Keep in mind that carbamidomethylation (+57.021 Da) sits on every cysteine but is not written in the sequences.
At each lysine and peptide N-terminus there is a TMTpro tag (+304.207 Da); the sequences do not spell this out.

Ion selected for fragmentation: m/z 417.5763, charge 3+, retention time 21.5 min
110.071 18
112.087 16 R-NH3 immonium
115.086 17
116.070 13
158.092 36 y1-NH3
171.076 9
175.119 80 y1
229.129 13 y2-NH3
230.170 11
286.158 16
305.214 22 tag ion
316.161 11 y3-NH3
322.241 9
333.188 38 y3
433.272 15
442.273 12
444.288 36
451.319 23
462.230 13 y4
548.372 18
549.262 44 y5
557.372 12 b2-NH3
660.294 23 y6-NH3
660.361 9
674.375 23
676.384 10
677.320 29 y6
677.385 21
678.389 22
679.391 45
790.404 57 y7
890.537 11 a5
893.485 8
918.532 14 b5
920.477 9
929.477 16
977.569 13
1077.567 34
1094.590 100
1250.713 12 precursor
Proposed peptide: RLQSESAR
Est. probability: 0.99
Elemental formula: C45[13C]7H92N16[15N]2O17
Theoretical neutral mass: 1249.7063 Da
Precursor mass error: +0.6 ppm
Share of listed intensity explained: 46%
Cleavages seen: 6 of 7
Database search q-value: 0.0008
From protein: Pleckstrin homology-like domain family B member 1 (Phldb1, Q6PDH0)
Position in protein: 1198-1205
Protein's organism: Mus musculus
Precursor neutral mass: 1249.707 Da

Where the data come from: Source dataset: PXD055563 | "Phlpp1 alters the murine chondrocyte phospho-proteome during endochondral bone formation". In terms of species, the sample is from Mus musculus. Cell lysis in SDS/TEAB, S-trap trypsin digestion, TMTpro labelling, basic pH fractionation into 12 concatenated fractions; part analysed as total proteome, rest Fe-NTA phosphopeptide enriched; nanoLC C18 120 min gradient, Orbitrap Eclipse DDA. Conditions of this sample: material: chondrocytes; extract: total protein (unenriched); fraction: 09. The sample was digested using trypsin.